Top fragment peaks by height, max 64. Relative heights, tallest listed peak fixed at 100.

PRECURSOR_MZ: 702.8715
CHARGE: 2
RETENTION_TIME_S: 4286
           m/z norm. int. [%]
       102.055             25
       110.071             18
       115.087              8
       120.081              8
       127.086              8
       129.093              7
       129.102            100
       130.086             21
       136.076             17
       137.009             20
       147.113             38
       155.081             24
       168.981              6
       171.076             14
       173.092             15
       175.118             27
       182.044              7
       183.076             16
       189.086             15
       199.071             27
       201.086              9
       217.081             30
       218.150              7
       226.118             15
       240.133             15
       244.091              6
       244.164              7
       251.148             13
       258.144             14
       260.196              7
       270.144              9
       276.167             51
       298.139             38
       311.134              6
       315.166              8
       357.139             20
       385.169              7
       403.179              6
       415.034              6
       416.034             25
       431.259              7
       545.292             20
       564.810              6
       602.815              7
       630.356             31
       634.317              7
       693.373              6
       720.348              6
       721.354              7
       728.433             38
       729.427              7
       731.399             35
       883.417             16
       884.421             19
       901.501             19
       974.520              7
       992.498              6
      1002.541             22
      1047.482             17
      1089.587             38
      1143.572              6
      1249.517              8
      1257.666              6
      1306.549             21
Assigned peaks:
147.11,y1
218.15,y2
431.26,y4
630.36,y7
731.40,y8
901.50,y10
1002.54,y11
1089.59,y12
545.29,y12(2+)
217.08,b2
403.18,b4
129.10,y1-H2O
130.09,y1-NH3
199.07,b2-H2O
298.14,b3-H2O
385.17,b4-H2O
189.09,a2
Sequences that fit: {"DTVSTGLTGAANVAK": "very high, 99%"}
Chemical formula: C58H101N17O23
Calculated mass: 1403.7256 Da
Matched intensity: 43%
Bonds covered: 9 of 14
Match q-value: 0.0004
From protein: Perilipin 4 (PLIN4, F7FM35)
Location: 616-630
Species: Macaca mulatta
Order not shown by the fragments: D1-T2, G6-L7, G9-A11, N12-V13

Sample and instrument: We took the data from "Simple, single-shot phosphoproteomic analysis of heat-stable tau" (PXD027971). Organisms in this study: Macaca mulatta and Rattus norvegicus. Experimental condition: material: dorsolateral prefrontal cortex; time: 15.5 years of age; age group: young; extract: heat-stable fraction, total lysate (unenriched). Protein cleavage by trypsin. Source instrument: Q Exactive.